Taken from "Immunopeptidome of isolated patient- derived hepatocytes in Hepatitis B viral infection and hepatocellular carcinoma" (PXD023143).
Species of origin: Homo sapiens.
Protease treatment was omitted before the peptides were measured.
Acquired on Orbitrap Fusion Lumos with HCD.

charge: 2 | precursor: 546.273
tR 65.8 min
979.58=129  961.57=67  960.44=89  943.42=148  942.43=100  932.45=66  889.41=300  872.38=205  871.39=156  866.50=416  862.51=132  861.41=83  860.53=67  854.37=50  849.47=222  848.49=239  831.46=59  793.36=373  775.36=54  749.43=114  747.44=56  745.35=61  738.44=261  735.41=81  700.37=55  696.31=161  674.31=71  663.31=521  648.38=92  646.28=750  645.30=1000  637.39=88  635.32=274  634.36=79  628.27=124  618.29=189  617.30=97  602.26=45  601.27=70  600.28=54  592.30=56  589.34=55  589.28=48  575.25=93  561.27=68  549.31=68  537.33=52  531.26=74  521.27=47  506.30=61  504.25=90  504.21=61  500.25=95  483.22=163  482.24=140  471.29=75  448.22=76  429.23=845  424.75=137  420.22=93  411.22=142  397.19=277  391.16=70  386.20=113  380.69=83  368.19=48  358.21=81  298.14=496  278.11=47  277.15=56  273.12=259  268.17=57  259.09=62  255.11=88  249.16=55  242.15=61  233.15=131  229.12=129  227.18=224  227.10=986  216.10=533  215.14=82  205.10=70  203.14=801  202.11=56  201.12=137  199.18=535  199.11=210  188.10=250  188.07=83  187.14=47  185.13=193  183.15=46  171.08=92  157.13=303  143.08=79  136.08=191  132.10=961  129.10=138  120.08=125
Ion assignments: 132.10 -> y1; 203.14 -> y2; 429.23 -> y4; 592.30 -> y5; 216.10 -> b2; 273.12 -> b3; 386.20 -> b4; 500.25 -> b6; 663.31 -> b7; 889.41 -> b9; 960.44 -> b10; 185.13 -> y2-H2O; 411.22 -> y4-H2O; 255.11 -> b3-H2O; 368.19 -> b4-H2O; 482.24 -> b6-H2O; 483.22 -> b6-NH3; 645.30 -> b7-H2O; 646.28 -> b7-NH3; 871.39 -> b9-H2O; 872.38 -> b9-NH3; 942.43 -> b10-H2O; 943.42 -> b10-NH3; 188.10 -> a2; 358.21 -> a4; 635.32 -> a7; 861.41 -> a9; 932.45 -> a10; 199.11 -> int(PE-CO); 227.10 -> int(PE); 278.11 -> int(GGY); 298.14 -> int(PEA); 136.08 -> immonium Y
Likeliest peptide: NTGLGGYPEAI (confidence 99%)
Elemental formula: C48H74N12O17; Backbone bonds with an ion: 7 of 10; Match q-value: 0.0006; Protein: Carbamoyl-phosphate synthase [ammonia], mitochondrial (CPS1, P31327); Residues: 74-84; Neutral mass: 1090.531 Da; Stretches of unproven order: N1-T2, P8-E9